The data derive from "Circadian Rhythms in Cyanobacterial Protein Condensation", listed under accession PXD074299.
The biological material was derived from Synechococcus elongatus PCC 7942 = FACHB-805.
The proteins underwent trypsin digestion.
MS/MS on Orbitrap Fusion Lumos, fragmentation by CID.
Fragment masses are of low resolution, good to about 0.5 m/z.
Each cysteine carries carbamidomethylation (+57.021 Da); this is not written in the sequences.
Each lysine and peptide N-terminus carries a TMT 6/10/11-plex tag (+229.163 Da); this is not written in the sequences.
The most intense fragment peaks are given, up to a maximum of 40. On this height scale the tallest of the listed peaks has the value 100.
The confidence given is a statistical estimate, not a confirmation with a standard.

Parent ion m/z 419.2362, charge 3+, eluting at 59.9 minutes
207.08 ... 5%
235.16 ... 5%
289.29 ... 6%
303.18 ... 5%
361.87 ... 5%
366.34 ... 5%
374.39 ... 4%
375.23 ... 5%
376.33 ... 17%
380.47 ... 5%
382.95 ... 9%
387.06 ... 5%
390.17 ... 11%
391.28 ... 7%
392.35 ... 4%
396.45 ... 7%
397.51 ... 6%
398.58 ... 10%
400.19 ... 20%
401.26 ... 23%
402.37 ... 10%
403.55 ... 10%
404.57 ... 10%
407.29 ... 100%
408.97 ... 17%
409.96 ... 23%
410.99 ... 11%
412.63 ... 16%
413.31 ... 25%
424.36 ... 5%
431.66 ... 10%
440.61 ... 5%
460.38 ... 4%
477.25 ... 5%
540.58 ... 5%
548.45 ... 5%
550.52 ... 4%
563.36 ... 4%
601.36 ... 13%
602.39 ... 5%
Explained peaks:
376.33: y1 +K
477.25: y2 +T
563.36: b3 +FEG
390.17: b5++ +DT
413.31: p-H2O+++
Candidate: FEGDTTK, 90%
Theoretical neutral mass: 1254.6862 Da | Share of listed intensity explained: 14% | Bond coverage: 3 of 6 | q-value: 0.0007